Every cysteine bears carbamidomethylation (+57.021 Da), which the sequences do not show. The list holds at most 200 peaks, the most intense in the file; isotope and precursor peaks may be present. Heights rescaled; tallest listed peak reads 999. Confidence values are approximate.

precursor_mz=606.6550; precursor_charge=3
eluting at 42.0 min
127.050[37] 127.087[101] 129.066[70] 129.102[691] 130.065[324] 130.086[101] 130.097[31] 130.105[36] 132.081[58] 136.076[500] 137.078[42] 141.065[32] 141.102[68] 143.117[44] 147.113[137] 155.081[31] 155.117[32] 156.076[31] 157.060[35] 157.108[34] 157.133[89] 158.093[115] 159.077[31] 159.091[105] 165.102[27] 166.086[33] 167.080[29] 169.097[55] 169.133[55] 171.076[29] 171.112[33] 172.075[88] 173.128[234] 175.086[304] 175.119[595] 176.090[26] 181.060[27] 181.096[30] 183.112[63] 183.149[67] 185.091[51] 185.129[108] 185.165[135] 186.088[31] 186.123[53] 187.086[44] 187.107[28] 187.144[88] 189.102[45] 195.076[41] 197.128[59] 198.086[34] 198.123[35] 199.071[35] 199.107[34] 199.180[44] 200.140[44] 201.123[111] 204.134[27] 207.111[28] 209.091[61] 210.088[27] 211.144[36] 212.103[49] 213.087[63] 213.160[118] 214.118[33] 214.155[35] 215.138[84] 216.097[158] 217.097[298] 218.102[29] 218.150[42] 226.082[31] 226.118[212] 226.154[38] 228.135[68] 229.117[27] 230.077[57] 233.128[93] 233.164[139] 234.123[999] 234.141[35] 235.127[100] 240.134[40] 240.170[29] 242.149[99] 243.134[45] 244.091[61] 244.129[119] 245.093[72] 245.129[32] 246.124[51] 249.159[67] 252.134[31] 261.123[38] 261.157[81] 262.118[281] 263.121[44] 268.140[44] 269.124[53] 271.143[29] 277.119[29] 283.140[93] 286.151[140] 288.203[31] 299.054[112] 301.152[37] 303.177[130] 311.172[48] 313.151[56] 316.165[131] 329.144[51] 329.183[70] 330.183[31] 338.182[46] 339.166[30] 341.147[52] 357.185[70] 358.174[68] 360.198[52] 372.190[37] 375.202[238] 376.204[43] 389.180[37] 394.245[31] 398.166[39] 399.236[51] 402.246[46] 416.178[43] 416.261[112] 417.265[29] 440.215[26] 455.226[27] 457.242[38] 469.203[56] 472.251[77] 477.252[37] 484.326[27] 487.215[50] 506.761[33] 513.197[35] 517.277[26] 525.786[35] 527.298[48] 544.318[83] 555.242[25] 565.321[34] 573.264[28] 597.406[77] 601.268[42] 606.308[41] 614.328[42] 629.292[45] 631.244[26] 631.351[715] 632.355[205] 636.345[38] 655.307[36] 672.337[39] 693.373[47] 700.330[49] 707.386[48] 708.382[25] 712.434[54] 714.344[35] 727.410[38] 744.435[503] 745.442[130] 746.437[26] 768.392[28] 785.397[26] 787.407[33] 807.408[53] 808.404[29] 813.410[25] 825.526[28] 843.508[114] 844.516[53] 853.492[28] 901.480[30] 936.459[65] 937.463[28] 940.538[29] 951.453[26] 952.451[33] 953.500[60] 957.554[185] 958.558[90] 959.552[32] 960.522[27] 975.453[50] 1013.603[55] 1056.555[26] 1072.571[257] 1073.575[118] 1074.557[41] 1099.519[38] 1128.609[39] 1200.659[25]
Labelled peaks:
234.123 → a(2)
631.351 → y(5)
175.119 → y(1)
744.435 → y(6)
262.118 → b(2)
1072.571 → y(9)
375.202 → b(3)
632.355 → y(5) isotope
957.554 → y(8)
286.151 → y(2)-NH3
745.442 → y(6) isotope
303.177 → y(2)
1073.575 → y(9) isotope
158.093 → y(1)-NH3
843.508 → y(7)
416.261 → y(3)
235.127 → a(2) isotope
242.149 → internal LAG
958.558 → y(8) isotope
544.318 → y(4)
245.093 → b(2)-NH3
329.183 → internal ISQ
358.174 → b(3)-NH3
244.091 → internal AGD
844.516 → y(7) isotope
329.144 → internal DNV
399.236 → y(3)-NH3
975.453 → b(9)
527.298 → y(4)-NH3
311.172 → internal ISQ-H2O
263.121 → b(2) isotope
416.178 → internal GDKD
376.204 → b(3) isotope
614.328 → y(5)-NH3
457.242 → internal KDNV
727.410 → y(6)-NH3
372.190 → internal AGDK
301.152 → internal GDK
157.108 → y(1)-H2O
417.265 → y(3) isotope
1200.659 → y(10)
813.410 → b(15)-H2O++
Proposed sequence: NFLAGDKDNVISQIQR
P(correct): 99%
Close rivals: n/a
Modified residues: none
Formula: C78H128N24O26
Monoisotopic mass: 1816.9432 Da
Backbone bonds with an ion: 12 of 15
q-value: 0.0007
Neutral mass: 1816.943 Da
Order taken from the database: N1-F2, A4-D6

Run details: Proteins were proteolysed with trypsin. Fragmentation | HCD.